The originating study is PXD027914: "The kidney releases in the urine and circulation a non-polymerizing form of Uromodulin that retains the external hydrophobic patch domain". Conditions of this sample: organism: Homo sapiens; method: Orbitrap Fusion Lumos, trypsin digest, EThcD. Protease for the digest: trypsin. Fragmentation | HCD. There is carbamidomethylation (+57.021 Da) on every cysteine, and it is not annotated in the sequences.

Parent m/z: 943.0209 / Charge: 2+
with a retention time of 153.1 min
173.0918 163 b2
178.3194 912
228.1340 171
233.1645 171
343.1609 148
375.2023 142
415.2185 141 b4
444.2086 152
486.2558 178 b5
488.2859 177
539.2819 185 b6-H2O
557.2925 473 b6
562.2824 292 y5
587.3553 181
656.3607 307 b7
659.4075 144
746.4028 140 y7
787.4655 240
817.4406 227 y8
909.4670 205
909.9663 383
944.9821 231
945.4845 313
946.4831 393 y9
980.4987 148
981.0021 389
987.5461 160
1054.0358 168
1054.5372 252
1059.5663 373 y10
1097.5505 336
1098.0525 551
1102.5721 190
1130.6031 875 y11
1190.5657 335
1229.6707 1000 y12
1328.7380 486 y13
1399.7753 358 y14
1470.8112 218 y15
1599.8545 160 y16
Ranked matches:
* TAIEAAVVALEAAIKGDDK: near certain
Mods: none | Formula: C82H141N21O29 | Precursor mass error: +3.6 ppm | Intensity explained: 49% | Bond coverage: 12 of 18 | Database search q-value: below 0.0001 | Residues whose order the peaks leave open: T1-A2, A13-I14, K15-K19
Another precursor seems to contribute: FIGGLVTGGGSEDLGNVSFAAGSSELNKDAEGALNTLAK, charge 4, m/z 942.48; its peaks: 375.2023 (b4); 488.2859 (b5); 587.3553 (b6); 659.4075 (y6); 787.4655 (y8); 987.5461 (y10); 1102.5721 (y11); 1190.5657 (b13)